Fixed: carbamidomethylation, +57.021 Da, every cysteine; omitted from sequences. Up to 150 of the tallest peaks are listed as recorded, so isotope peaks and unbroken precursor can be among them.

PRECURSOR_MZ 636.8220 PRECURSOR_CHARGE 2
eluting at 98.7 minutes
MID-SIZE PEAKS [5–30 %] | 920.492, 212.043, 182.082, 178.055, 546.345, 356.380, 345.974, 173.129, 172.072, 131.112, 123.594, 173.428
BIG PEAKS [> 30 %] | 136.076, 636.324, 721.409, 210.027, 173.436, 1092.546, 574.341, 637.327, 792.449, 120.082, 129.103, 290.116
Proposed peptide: KFNALFAQGNY (confidence 99%)
Formula: C60H85N15O16 | Monoisotopic mass: 1271.6299 Da | Share of listed intensity explained: 42% | Cleavages seen: 5 of 10 | Source protein: Clathrin heavy chain 1 (CLTC, Q00610) | Protein positions: 367-377 | Measured neutral mass: 1271.629 Da | Cleavage: one end was not made by the enzyme
Assigned peaks: Imm-F (120.08) | Imm-Y (136.08) | int(GN) (172.07) | y1 (182.08) | a5 (546.35) | b5 (574.34) | b6 (721.41) | b7 (792.45) | b8 (920.49)

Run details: Species: Homo sapiens. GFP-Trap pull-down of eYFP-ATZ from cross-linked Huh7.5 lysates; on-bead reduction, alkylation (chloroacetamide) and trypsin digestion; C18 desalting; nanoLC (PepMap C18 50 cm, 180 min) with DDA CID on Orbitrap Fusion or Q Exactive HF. Experimental condition: strain: Huh7.5; material: hepatoma cells; treatment: transfected with eYFP-ATZ; extract: GFP-Trap pull-down of eYFP-ATZ. Protein cleavage by trypsin. The experiment used HCD for fragmentation.